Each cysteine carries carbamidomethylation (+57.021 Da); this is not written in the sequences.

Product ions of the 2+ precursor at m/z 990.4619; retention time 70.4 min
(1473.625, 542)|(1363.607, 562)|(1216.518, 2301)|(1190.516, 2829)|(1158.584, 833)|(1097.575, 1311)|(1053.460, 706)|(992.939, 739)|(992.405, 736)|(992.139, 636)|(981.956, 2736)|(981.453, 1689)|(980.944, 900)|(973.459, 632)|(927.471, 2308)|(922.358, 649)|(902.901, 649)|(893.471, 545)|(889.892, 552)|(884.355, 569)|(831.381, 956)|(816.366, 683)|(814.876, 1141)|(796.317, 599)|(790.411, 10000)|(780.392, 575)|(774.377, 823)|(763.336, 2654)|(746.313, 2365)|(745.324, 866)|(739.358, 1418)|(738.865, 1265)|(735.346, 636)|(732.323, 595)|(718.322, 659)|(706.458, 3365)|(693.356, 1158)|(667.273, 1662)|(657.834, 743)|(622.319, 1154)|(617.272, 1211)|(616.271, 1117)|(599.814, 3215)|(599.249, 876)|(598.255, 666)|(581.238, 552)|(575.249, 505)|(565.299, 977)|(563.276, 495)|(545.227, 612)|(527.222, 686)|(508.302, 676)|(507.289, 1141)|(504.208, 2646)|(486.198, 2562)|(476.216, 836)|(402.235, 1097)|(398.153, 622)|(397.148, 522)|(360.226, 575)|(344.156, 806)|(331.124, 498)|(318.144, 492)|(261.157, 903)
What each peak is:
261.16	y2
360.23	y3
507.29	y4
622.32	y5
693.36	y6
790.41	y7
927.47	y8
1097.58	y10
599.81	y11^2
738.87	y13^2
774.38	y14^2
504.21	b5
667.27	b6
1053.46	b10
1190.52	b11
1473.63	b14
486.20	b5-18
922.36	b9-18
318.14	a3
476.22	a5
981.45	p-18^2
981.96	p-17^2
Top hit: [Gln->pyro-Glu]-QFSSAYDTGLHPADFVNK
Estimated probability: 99%
Alternatives: nothing close
Formula: C90H126N22O29; Calculated mass: 1978.9061 Da; Mass error: +1.6 ppm; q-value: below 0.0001; Observed mass: 1978.909 Da
Probably co-isolated: VDEQSMMTYLSQYPSAK, 2+, precursor 989.45. Ions: y4 402.24, y5 565.30, y7 780.39, y8 893.47

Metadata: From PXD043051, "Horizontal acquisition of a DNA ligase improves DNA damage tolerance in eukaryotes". The sample comes from Adineta vaga. Experimental condition: material: whole animal soluble protein extract. Digestion was done with trypsin. The instrument was timsTOF Pro.